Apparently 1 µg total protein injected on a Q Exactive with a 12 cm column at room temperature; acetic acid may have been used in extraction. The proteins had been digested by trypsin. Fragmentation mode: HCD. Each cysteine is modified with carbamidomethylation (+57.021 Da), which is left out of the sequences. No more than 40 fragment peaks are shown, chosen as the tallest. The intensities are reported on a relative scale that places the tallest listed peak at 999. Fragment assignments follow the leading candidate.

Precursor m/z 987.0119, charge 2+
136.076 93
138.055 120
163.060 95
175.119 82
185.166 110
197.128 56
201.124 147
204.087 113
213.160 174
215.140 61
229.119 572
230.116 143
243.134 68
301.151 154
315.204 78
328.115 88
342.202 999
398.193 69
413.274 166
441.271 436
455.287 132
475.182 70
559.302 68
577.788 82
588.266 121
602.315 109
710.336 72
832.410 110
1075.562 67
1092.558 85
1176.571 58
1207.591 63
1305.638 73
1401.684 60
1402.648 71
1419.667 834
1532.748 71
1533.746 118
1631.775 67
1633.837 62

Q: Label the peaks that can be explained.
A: y3 315.20 | y6 602.32 | y8 832.41 | y10 1092.56 | y11 1207.59 | y13 1419.67 | y13²⁺ 710.34 | y14 1532.75 | b2 229.12 | b3 342.20 | b4 441.27 | y13-NH3 1402.65 | a2 201.12 | a4 413.27 | internal-IV-CO 185.17 | internal-IT-H2O 197.13 | internal-IV 213.16 | internal-IT 215.14 | internal-EI 243.13 | internal-PDD 328.12 | internal-EIVI 455.29 | internal-PDDF 475.18 | internal-PDDFI 588.27 | y14 isotope 1533.75

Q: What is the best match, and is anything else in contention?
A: VEIVIPDDFITEGETPAK
Certainty: confident, 99%

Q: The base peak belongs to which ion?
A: mz=342.202; ion=b3; description=the first 3 residues (VEI), charge 1+

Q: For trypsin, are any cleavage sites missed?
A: No missed sites.

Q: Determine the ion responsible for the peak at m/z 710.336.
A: The peak at m/z 710.336 is the ion y13²⁺, which here means the last 13 residues (PDDFITEGETPAK), charge 2+.